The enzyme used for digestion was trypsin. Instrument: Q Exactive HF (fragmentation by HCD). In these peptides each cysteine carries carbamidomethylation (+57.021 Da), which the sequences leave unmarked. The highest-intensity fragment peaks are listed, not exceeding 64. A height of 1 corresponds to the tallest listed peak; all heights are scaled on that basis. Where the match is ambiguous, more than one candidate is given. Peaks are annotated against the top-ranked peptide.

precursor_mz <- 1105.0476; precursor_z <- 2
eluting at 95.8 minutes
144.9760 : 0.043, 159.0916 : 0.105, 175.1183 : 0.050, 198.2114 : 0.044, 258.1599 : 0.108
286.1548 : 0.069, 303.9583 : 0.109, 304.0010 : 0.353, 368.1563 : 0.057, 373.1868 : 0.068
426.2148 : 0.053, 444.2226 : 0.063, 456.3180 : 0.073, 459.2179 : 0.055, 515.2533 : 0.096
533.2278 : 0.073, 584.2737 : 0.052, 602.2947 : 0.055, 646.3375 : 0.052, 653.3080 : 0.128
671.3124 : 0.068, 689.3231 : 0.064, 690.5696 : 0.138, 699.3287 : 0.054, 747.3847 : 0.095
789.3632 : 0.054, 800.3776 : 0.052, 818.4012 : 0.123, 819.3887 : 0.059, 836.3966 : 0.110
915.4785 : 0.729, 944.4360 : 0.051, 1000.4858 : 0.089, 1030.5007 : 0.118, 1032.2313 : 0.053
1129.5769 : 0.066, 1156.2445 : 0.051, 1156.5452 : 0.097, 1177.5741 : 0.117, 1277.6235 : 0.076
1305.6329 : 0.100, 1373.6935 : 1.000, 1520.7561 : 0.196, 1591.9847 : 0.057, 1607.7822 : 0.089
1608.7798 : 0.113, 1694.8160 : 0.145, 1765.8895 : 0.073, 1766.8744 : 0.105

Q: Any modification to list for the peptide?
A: None to report.

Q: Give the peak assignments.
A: 1373.69 (y13), 915.48 (y9), 1520.76 (y14), 1694.82 (y16), 1030.50 (y10), 1177.57 (y11), 1608.78 (y15 M+1), 836.40 (b8), 258.16 (a2), 159.09 (immonium W), 515.25 (b5), 747.38 (y7), 1607.78 (y15), 286.15 (b2), 373.19 (b3), 671.31 (b7-H2O), 689.32 (b7), 444.22 (b4), 602.29 (b6), 426.21 (b4-H2O), 584.27 (b6-H2O), 646.34 (y6)

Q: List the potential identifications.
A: WVSAASSFPVFDPATGEEIAK, 0.99